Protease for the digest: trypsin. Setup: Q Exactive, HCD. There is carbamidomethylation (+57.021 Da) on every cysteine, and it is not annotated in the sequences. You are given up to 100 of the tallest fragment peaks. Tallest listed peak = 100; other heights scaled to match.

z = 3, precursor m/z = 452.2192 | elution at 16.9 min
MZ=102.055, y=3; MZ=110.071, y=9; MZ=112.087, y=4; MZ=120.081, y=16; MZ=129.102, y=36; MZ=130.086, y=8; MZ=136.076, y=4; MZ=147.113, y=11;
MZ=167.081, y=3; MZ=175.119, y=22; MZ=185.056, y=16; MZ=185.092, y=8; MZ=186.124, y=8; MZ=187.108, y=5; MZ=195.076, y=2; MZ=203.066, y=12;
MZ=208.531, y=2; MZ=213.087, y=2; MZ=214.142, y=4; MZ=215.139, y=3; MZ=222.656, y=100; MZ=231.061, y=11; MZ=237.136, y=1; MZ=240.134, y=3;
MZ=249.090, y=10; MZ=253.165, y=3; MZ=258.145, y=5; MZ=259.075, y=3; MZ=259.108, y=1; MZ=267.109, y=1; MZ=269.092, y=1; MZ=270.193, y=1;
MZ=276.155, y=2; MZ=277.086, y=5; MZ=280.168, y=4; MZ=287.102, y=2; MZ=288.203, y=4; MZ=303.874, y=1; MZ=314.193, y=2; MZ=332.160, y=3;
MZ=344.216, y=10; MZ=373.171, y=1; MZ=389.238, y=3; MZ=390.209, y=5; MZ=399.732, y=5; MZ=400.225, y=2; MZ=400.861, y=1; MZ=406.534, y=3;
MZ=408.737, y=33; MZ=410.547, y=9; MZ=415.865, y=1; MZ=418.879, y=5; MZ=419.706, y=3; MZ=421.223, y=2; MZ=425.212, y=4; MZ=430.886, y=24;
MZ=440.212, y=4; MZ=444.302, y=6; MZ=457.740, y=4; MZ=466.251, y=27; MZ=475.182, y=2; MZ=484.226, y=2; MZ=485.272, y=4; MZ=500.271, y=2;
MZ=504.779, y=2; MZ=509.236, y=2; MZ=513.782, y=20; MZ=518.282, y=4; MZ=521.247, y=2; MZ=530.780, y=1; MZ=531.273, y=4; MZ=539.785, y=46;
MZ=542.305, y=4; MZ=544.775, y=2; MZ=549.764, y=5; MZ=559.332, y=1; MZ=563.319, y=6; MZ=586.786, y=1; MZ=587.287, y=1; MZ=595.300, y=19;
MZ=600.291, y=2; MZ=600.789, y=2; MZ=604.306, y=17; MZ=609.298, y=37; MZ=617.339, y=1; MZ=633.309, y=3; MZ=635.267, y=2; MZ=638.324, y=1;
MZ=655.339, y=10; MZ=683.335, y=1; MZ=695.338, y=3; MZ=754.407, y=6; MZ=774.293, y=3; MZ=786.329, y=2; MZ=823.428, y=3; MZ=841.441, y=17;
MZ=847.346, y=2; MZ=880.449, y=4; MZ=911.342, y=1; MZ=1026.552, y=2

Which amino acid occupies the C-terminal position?
Arginine, i.e. R.

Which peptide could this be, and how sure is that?
M[Oxidation]EFDEKDLRR [0.99]

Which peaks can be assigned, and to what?
175.12 y1, 444.30 y3, 222.66 y3^2, 559.33 y4, 280.17 y4^2, 344.22 y5^2, 408.74 y6^2, 466.25 y7^2, 539.79 y8^2, 604.31 y9^2, 277.09 b2, 911.34 b7, 314.19 y2-17, 214.14 y3-17^2, 542.31 y4-17, 399.73 y6-18^2, 400.23 y6-17^2, 457.74 y7-17^2, 530.78 y8-18^2, 531.27 y8-17^2, 595.30 y9-18^2, 213.09 b2-64, 259.08 b2-18, 475.18 b4-64, 847.35 b7-64, 249.09 a2, 430.89 precursor-64^3, 240.13 int. EK-18, 258.15 int. EK, 270.19 int. LR, 373.17 int. DEK, 102.06 imm E, 112.09 imm R-17, 120.08 imm F

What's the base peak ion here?
m/z 222.656 is assigned as y3^2, that is, the last 3 residues (LRR), charge 2+.

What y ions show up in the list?
y1, y3, y4, y5, y6, y7, y8 and y9.